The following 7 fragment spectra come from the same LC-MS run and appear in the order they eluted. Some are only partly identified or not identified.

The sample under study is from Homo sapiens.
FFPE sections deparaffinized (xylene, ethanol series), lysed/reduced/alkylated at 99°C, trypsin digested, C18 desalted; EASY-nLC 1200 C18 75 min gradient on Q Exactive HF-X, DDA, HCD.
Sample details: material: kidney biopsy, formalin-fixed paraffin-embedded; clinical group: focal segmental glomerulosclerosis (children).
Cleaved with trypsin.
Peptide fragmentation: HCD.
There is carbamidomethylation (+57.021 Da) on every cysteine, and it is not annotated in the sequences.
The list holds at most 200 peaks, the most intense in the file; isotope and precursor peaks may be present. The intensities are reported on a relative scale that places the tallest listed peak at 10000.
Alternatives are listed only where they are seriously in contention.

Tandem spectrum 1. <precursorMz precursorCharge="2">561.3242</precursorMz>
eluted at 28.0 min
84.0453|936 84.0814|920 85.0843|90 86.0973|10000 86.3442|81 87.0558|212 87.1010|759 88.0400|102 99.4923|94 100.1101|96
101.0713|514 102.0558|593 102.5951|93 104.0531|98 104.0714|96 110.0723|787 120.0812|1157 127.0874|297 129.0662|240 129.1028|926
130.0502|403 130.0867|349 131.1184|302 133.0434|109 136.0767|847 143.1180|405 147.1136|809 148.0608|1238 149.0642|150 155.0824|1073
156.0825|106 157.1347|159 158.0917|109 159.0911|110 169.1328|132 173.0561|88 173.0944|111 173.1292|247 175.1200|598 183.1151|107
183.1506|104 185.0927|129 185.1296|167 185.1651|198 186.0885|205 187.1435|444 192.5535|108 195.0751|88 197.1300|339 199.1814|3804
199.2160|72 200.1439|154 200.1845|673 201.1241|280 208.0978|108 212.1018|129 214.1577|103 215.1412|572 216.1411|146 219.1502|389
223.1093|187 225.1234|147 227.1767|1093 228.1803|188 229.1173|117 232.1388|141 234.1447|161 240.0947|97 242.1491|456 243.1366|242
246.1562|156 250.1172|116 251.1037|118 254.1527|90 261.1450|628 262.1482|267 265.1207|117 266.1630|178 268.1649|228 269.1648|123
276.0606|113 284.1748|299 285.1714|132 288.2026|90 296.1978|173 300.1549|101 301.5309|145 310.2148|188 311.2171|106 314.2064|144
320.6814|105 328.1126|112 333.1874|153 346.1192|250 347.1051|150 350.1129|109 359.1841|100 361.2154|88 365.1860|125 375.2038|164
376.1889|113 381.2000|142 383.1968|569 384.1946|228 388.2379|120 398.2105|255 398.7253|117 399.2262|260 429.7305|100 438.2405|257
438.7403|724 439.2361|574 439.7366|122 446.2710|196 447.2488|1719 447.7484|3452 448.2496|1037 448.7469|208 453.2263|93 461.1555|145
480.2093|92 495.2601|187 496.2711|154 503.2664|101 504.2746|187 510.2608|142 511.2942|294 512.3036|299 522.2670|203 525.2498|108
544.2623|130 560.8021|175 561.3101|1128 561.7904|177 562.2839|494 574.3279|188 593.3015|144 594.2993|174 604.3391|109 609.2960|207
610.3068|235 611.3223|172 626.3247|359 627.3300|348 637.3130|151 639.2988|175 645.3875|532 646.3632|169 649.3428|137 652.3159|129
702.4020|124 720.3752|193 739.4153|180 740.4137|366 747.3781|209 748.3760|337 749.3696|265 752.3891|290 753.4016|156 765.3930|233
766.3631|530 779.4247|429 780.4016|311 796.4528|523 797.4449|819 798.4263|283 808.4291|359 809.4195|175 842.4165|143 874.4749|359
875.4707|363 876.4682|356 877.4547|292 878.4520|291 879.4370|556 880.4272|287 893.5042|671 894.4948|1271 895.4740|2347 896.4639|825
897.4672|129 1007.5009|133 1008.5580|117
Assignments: 175.1200 (y1), 232.1388 (y2), 333.1874 (y3), 446.2710 (y4), 574.3279 (y5), 808.4291 (y7), 895.4740 (y8), 1008.5580 (y9), 227.1767 (b2), 314.2064 (b3), 158.0917 (y1-NH3), 877.4547 (y8-H2O), 439.2361 (y8-H2O(2+)), 496.2711 (y9-NH3(2+)), 296.1978 (b3-H2O), 199.1814 (a2), 84.0453 (Q-NH3 immonium), 86.0973 (L/I immonium), 101.0713 (Q immonium), 136.0767 (Y immonium), 87.1010 (L/I immonium 13C), 200.1845 (a2 13C), 228.1803 (b2 13C), 439.7366 (y8-H2O(2+) 13C), 878.4520 (y8-H2O 13C)
Best match: LISYAQLTGR
Confidence in the match: near certain
Intensity explained: 34% | Order taken from the database: Y4-A5

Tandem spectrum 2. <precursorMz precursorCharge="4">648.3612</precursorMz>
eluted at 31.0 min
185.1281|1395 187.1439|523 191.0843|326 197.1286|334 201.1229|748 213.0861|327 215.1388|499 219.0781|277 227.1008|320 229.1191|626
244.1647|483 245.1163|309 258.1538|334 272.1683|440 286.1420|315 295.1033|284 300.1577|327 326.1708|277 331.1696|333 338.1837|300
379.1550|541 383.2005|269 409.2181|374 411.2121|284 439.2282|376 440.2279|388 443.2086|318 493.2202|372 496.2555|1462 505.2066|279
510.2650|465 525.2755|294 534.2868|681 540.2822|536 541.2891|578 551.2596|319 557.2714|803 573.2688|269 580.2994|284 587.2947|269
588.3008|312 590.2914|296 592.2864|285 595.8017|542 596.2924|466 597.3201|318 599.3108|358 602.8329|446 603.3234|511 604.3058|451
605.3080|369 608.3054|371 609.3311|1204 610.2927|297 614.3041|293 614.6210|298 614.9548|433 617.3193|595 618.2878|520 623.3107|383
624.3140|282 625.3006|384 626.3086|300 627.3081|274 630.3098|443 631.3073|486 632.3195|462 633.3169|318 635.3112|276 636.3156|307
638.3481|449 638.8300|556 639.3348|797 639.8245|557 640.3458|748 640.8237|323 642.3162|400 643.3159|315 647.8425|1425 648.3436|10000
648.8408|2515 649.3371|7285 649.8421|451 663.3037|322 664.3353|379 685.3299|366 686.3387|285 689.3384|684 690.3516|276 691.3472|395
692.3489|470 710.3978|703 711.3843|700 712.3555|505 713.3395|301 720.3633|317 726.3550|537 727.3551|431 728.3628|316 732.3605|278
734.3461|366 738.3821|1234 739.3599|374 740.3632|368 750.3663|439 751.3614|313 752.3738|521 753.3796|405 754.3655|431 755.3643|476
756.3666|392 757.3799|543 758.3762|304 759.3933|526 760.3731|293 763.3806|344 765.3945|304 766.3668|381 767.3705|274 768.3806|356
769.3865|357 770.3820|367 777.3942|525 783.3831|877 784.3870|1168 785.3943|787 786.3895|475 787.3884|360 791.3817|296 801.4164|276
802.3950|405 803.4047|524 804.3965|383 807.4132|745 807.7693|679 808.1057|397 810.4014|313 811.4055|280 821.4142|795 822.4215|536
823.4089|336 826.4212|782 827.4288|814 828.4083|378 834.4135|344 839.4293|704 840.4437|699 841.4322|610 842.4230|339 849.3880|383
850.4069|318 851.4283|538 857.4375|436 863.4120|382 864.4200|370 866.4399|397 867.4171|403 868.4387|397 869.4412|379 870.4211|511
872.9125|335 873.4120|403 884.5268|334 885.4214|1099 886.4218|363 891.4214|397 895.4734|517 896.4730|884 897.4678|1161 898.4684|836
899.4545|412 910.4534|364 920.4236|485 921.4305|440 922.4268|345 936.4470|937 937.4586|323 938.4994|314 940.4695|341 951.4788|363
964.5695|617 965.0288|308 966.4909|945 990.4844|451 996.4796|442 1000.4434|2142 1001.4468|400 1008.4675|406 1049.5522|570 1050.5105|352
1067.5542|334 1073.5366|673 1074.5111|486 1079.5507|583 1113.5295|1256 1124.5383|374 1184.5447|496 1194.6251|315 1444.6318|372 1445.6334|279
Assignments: 272.1683 (y2), 229.1191 (b2), 300.1577 (b3), 639.3348 (b6), 768.3806 (b7), 1067.5542 (b10), 750.3663 (b7-H2O), 1049.5522 (b10-H2O), 201.1229 (a2), 769.3865 (b7 13C)
Best match: VEALEPEVSLPAALPSDPRLHPPR
Confidence in the match: toss-up
Apparently also in the isolation window: LALDM(ox)EISAYR (2+, m/z 649.33): 185.1281 (b2), 338.1837 (y2), 409.2181 (y3), 609.3311 (y5), 738.3821 (y6), 1000.4434 (y8), 1113.5295 (y9)

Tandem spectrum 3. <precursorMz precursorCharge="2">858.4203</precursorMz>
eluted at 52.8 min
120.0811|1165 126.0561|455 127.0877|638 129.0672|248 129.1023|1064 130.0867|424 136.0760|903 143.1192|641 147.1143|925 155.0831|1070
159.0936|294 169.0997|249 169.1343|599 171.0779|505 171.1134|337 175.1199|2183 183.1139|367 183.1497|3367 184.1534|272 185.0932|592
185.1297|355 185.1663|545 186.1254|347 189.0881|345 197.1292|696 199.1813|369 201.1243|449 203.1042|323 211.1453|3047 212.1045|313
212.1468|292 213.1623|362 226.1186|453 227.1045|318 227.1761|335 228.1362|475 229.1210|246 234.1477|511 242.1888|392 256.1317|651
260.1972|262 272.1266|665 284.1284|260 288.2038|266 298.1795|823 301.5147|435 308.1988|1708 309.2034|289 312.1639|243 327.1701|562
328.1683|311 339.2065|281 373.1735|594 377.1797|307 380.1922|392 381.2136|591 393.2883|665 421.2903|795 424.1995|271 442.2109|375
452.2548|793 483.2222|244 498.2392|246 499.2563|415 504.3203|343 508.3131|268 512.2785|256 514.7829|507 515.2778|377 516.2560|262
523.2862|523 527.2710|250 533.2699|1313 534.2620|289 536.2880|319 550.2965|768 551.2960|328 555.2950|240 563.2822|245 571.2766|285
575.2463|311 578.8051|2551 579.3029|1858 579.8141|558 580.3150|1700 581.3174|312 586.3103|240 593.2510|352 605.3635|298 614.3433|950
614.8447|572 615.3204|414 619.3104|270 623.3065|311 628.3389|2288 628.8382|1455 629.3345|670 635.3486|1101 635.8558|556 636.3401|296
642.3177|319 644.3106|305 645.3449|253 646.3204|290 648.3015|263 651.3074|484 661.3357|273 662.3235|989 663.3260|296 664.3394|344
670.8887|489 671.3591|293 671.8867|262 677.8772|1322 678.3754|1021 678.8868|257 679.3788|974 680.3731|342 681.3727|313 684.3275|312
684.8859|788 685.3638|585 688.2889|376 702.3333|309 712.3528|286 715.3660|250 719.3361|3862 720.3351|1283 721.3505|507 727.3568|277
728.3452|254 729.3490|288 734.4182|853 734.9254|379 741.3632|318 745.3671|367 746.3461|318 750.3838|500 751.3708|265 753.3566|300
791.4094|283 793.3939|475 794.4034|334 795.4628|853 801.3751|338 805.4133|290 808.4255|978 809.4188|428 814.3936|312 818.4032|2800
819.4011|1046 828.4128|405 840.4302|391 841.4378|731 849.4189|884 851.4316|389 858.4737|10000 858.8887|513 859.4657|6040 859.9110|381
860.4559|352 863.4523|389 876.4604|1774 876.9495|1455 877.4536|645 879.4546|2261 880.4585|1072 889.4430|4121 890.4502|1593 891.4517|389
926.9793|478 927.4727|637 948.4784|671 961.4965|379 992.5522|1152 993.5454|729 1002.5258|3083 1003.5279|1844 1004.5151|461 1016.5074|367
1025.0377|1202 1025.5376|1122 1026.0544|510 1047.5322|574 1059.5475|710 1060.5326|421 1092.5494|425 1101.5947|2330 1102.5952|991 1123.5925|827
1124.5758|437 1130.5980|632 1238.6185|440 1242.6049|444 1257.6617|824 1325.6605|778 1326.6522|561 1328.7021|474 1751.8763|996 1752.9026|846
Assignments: 147.1143 (y1), 234.1477 (y2), 381.2136 (y3), 452.2548 (y4), 523.2862 (y5), 580.3150 (y6), 808.4255 (y8), 879.4546 (y9), 992.5522 (y10), 1123.5925 (y11), 1238.6185 (y12), 1325.6605 (y13), 189.0881 (b2), 593.2510 (b6), 129.1023 (y1-H2O), 130.0867 (y1-NH3), 563.2822 (y6-NH3), 791.4094 (y8-NH3), 171.0779 (b2-H2O), 272.1266 (b3-H2O), 373.1735 (b4-H2O), 849.4189 (p-H2O(2+)), 120.0811 (F immonium), 581.3174 (y6 13C), 880.4585 (y9 13C)
Best match: STTTSDMIAEVGAAFSK
Confidence in the match: near certain
Intensity explained: 13% | Order taken from the database: S1-T2, E10-V11

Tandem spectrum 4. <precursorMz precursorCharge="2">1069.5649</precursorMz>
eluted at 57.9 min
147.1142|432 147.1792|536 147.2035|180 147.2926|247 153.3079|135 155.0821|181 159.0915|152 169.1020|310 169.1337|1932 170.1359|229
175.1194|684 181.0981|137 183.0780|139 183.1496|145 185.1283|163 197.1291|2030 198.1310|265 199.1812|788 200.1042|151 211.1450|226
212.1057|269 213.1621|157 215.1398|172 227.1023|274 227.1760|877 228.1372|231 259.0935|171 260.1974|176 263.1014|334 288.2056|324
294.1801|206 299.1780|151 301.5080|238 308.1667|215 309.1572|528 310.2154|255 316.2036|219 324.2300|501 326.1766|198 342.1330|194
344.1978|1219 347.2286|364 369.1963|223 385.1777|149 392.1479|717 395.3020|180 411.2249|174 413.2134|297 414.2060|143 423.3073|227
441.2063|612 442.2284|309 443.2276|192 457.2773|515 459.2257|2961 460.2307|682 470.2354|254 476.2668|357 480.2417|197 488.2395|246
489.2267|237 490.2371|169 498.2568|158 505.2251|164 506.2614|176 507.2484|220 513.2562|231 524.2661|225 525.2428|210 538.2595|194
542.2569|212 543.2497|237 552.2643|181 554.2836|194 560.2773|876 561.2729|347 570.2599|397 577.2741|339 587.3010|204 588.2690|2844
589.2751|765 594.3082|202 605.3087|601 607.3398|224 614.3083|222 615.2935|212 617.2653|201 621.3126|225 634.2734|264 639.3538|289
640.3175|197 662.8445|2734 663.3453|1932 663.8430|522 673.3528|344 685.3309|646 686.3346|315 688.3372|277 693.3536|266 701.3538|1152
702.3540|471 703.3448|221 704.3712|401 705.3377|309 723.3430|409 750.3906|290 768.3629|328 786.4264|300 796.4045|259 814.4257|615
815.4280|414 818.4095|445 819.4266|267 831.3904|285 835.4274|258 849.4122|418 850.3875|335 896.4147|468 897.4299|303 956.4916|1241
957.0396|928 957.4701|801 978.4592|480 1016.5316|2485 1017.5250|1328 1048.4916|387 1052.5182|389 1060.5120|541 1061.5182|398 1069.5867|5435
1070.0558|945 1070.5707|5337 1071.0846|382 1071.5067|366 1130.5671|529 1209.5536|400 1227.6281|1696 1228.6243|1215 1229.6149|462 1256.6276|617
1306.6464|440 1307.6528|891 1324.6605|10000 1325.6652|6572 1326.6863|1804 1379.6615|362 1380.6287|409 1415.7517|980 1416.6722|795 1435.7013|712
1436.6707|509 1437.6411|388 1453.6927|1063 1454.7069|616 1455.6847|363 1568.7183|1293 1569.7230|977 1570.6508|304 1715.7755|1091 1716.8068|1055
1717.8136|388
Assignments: 147.1142 (y1), 260.1974 (y2), 347.2286 (y3), 476.2668 (y4), 605.3087 (y5), 704.3712 (y6), 818.4095 (y7), 1016.5316 (y9), 1130.5671 (y10), 1227.6281 (y11), 614.3083 (y11(2+)), 1324.6605 (y12), 662.8445 (y12(2+)), 1453.6927 (y13), 1568.7183 (y14), 1715.7755 (y15), 227.1760 (b2), 324.2300 (b3), 814.4257 (b7), 587.3010 (y5-H2O), 1306.6464 (y12-H2O), 1307.6528 (y12-NH3), 1435.7013 (y13-H2O), 1436.6707 (y13-NH3), 849.4122 (y15-H2O(2+)), 796.4045 (b7-H2O), 199.1812 (a2), 457.2773 (int(LPVF)), 507.2484 (int(PPNPT)), 663.3453 (y12(2+) 13C), 663.8430 (y12(2+) 13C2), 815.4280 (b7 13C), 1228.6243 (y11 13C), 1325.6652 (y12 13C), 1454.7069 (y13 13C), 1569.7230 (y14 13C)
Best match: ILPVFDEPPNPTNVEESLK
Confidence in the match: near certain
Intensity explained: 40% | Order taken from the database: P11-T12

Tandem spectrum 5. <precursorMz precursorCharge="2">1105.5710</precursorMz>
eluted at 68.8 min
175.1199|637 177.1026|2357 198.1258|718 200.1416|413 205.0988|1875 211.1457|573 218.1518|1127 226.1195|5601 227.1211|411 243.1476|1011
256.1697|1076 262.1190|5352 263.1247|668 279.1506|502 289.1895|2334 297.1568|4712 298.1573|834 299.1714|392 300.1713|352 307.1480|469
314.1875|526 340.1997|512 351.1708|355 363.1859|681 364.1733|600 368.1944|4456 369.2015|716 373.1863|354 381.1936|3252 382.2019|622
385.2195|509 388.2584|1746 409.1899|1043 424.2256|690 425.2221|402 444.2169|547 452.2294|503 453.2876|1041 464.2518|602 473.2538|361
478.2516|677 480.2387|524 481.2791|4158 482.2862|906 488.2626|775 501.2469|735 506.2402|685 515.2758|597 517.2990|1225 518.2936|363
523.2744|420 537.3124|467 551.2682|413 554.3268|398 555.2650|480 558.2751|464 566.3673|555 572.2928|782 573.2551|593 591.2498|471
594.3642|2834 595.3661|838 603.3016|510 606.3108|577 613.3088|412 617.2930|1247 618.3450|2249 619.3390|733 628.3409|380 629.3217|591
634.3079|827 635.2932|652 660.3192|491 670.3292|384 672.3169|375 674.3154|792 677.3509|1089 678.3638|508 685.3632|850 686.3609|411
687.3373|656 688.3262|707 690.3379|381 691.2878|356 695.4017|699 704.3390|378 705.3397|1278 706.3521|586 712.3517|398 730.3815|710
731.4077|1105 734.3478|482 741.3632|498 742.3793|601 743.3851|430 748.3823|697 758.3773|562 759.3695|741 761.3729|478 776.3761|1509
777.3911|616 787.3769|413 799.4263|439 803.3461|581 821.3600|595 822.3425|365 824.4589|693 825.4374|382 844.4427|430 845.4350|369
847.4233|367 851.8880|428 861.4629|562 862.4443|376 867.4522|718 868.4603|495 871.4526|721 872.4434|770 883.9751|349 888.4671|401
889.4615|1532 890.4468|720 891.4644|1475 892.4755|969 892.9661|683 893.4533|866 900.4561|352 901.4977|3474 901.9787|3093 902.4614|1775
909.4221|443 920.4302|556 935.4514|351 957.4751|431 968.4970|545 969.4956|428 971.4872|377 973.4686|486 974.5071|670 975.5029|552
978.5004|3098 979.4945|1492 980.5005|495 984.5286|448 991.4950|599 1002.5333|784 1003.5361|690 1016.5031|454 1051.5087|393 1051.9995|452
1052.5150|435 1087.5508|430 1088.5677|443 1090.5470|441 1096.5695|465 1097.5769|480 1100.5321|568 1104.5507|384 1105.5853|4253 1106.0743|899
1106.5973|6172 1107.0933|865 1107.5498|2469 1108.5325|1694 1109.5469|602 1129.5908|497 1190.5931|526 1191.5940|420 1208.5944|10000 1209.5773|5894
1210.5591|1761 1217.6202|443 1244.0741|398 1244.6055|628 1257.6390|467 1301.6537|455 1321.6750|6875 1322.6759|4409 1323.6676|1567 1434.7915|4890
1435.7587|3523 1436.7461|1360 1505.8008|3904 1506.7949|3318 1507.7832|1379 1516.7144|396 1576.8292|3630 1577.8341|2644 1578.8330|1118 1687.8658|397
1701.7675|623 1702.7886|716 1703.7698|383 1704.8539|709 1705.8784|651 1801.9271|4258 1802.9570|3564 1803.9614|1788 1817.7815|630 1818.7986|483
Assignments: 218.1518 (y2), 289.1895 (y3), 388.2584 (y4), 517.2990 (y5), 618.3450 (y6), 891.4644 (y8), 978.5004 (y9), 1107.5498 (y10), 1208.5944 (y11), 1321.6750 (y12), 1505.8008 (y14), 1576.8292 (y15), 1801.9271 (y17), 205.0988 (b2), 262.1190 (b3), 409.1899 (b4), 506.2402 (b5), 634.3079 (b6), 705.3397 (b7), 776.3761 (b8), 889.4615 (b9), 1002.5333 (b10), 200.1416 (y2-H2O), 1190.5931 (y11-H2O), 1687.8658 (y16-NH3), 844.4427 (y16-NH3(2+)), 892.9661 (y17-NH3(2+)), 687.3373 (b7-H2O), 758.3773 (b8-H2O), 871.4526 (b9-H2O), 872.4434 (b9-NH3), 984.5286 (b10-H2O), 1301.6537 (b13-H2O), 177.1026 (a2), 381.1936 (a4), 478.2516 (a5), 606.3108 (a6), 748.3823 (a8), 861.4629 (a9), 1096.5695 (p-H2O(2+)), 198.1258 (int(PQ-CO)), 226.1195 (int(PQ)), 297.1568 (int(PQA)), 368.1944 (int(PQAA)), 373.1863 (int(FPQ)), 481.2791 (int(PQAAL)), 594.3642 (int(PQAALI)), 227.1211 (int(PQ) 13C), 263.1247 (b3 13C), 298.1573 (int(PQA) 13C), 369.2015 (int(PQAA) 13C), 482.2862 (int(PQAAL) 13C), 595.3661 (int(PQAALI) 13C), 892.4755 (y8 13C), 1003.5361 (b10 13C), 1191.5940 (y11-H2O 13C), 1322.6759 (y12 13C), 1506.7949 (y14 13C), 1577.8341 (y15 13C), 1578.8330 (y15 13C2)
Best match: GFGFPQAALITESCITEVAAK
Confidence in the match: near certain
Intensity explained: 50% | Order taken from the database: G1-F2, C14-I15, A20-K21
Apparently also in the isolation window: AALANLCIGDVITAIDGENTSNMTHLEAQNR (3+, m/z 1104.88): 175.1199 (y1), 488.2626 (y4), 867.4522 (y7), 968.4970 (y8), 1701.7675 (y15)

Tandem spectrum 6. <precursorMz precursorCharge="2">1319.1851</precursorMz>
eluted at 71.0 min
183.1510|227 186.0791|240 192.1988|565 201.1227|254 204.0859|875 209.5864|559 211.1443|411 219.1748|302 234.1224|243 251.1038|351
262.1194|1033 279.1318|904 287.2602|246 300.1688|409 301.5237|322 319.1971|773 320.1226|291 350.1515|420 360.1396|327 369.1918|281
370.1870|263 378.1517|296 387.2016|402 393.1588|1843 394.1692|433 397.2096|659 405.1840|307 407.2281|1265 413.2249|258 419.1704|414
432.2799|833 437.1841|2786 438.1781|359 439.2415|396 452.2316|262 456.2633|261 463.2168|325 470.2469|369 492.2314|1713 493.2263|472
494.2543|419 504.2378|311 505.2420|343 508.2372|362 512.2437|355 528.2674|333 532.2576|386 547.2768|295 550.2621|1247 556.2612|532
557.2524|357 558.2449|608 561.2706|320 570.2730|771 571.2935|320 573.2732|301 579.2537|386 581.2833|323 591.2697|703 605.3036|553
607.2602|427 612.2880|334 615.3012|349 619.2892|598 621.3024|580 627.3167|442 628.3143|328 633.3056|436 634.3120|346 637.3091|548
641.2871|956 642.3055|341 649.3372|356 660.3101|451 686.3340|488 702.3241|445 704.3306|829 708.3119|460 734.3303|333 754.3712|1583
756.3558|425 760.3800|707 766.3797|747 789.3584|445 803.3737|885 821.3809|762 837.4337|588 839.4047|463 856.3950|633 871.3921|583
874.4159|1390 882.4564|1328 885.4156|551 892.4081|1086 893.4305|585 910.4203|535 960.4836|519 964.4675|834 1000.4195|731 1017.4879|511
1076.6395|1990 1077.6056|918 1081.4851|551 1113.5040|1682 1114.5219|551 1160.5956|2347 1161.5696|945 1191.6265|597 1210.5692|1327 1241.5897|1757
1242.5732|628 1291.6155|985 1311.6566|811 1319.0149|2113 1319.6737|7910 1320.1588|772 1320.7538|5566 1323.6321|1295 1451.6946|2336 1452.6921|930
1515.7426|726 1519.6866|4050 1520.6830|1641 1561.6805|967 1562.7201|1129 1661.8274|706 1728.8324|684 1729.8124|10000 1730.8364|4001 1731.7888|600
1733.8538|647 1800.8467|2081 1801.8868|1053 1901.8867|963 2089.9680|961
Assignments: 319.1971 (y3), 432.2799 (y4), 1076.6395 (y10), 1661.8274 (y15), 262.1194 (b2), 393.1588 (b3), 492.2314 (b4), 605.3036 (b5), 1561.6805 (b14), 201.1227 (y2-NH3), 702.3241 (b6-NH3), 789.3584 (b7-NH3), 821.3809 (b15-NH3(2+)), 2089.9680 (b19-NH3), 234.1224 (a2)
Best match: NFMVINSVAFDHADPSIFTVLTAK
Confidence in the match: very likely
Intensity explained: 11% | Order taken from the database: N1-F2, N6-A9, F10-D14, P15-V20, T22-K24

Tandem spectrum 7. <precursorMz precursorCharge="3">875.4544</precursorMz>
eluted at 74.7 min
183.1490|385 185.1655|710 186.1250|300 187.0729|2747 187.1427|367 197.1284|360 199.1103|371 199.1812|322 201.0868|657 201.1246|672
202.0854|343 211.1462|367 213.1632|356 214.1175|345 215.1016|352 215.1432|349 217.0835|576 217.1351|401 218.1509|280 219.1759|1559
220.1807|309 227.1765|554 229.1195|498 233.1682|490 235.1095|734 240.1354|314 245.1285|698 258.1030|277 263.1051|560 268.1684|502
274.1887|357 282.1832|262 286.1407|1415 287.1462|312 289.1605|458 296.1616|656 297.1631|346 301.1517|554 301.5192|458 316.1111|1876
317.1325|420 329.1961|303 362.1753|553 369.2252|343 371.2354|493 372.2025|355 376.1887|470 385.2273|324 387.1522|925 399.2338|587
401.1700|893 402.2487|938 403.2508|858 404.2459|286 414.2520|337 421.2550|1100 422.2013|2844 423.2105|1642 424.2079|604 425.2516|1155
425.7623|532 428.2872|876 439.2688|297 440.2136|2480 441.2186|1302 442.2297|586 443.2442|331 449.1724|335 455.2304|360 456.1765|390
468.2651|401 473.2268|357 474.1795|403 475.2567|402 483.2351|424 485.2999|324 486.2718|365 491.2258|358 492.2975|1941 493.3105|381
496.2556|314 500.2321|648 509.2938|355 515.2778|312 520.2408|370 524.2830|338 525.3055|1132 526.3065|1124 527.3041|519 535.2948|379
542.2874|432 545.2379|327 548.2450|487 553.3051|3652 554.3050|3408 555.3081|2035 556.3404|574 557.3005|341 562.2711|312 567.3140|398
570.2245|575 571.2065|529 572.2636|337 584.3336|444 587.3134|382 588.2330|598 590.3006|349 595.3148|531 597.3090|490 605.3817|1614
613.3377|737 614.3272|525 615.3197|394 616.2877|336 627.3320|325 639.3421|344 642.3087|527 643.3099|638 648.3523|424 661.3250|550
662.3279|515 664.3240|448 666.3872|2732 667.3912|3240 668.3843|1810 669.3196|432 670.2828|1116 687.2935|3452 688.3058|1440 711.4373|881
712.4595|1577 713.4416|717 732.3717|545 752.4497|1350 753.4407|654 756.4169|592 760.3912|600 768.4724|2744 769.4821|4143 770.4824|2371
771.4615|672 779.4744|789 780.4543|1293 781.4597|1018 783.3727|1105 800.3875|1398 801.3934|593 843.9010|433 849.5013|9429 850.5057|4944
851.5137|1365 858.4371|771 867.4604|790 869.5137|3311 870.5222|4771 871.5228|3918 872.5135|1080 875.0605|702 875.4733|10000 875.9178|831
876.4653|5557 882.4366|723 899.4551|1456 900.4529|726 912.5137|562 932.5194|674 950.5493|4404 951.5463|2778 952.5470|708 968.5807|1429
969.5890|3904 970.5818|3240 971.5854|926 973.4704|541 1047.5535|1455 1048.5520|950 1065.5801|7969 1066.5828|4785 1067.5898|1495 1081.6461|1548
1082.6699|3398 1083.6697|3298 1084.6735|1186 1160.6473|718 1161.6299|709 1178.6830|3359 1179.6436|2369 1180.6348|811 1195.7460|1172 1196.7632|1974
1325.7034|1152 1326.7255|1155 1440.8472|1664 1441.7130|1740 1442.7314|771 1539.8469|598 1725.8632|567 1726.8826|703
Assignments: 274.1887 (y2), 421.2550 (y3), 492.2975 (y4), 605.3817 (y5), 752.4497 (y6), 849.5013 (y7), 425.2516 (y7(2+)), 950.5493 (y8), 1065.5801 (y9), 1178.6830 (y10), 1325.7034 (y11), 1539.8469 (y13), 1725.8632 (y15), 187.0729 (b2), 316.1111 (b3), 387.1522 (b4), 474.1795 (b5), 588.2330 (b6), 687.2935 (b7), 800.3875 (b8), 899.4551 (b9), 932.5194 (y8-H2O), 1047.5535 (y9-H2O), 524.2830 (y9-H2O(2+)), 1160.6473 (y10-H2O), 1161.6299 (y10-NH3), 456.1765 (b5-H2O), 570.2245 (b6-H2O), 571.2065 (b6-NH3), 670.2828 (b7-NH3), 882.4366 (b9-NH3), 286.1407 (int(VGE)), 301.1517 (int(SNV)), 362.1753 (int(VDF)), 376.1887 (int(DFL)), 401.1700 (int(GEVD)), 475.2567 (int(VDFL)), 287.1462 (int(VGE) 13C), 801.3934 (b8 13C), 850.5057 (y7 13C), 851.5137 (y7 13C2), 900.4529 (b9 13C), 951.5463 (y8 13C), 952.5470 (y8 13C2), 1048.5520 (y9-H2O 13C), 1066.5828 (y9 13C), 1067.5898 (y9 13C2)
Best match: DAEASNVLVGEVDFLDTPFIAFVR
Confidence in the match: near certain
Intensity explained: 33% | Order taken from the database: D1-A2, G10-E11, V12-D13, V23-R24